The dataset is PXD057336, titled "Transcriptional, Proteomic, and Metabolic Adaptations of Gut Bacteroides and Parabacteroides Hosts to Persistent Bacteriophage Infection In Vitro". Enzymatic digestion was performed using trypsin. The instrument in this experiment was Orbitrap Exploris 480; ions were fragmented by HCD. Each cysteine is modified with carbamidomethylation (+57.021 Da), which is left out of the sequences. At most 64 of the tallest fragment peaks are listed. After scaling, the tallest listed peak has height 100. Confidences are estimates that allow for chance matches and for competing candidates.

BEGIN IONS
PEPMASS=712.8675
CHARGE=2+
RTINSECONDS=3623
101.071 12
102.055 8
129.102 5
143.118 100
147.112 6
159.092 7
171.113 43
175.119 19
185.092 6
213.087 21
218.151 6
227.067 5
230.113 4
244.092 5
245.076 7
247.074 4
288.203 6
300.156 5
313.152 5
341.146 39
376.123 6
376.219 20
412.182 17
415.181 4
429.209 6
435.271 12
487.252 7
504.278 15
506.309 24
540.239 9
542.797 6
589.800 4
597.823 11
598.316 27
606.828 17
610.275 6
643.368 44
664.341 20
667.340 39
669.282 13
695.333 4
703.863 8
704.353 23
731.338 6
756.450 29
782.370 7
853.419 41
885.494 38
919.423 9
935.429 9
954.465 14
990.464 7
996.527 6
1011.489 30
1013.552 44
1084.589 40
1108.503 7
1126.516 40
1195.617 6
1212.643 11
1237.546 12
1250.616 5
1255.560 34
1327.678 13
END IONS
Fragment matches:
| m/z | ion |
|---|---|
| 175.119 | y1 +R |
| 288.203 | y2 +I |
| 435.271 | y3 +F |
| 506.309 | y4 +A |
| 643.368 | y5 +H |
| 756.450 | y6 +I |
| 885.494 | y7 +E |
| 1013.552 | y8 +Q |
| 1084.589 | y9 +A |
| 542.797 | y9²⁺ |
| 1212.643 | y10 +Q |
| 606.828 | y10²⁺ |
| 1327.678 | y11 +D |
| 664.341 | y11²⁺ |
| 213.087 | b2 +PD |
| 341.146 | b3 +Q |
| 412.182 | b4 +A |
| 540.239 | b5 +Q |
| 669.282 | b6 +E |
| 782.370 | b7 +I |
| 919.423 | b8 +H |
| 990.464 | b9 +A |
| 1250.616 | b11 +FI |
| 996.527 | y8-NH3 |
| 1195.617 | y10-NH3 |
| 597.823 | y10-H2O²⁺ |
| 598.316 | y10-NH3²⁺ |
| 185.092 | a2 |
| 313.152 | a3 |
| 703.863 | parent-H2O²⁺ |
| 704.353 | parent-NH3²⁺ |
| 244.092 | DQ internal |
| 101.071 | Q immonium |
| 102.055 | E immonium |
Proposed sequence: PDQAQEIHAFIR - near certain, 99%
Chemical formula: C63H97N19O19 | Calculated monoisotopic mass: 1423.7208 Da | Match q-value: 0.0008 | Protein: Triosephosphate isomerase (tpiA, A0A139LST5) | Residues: 180-191 | Taxon: Bacteroides intestinalis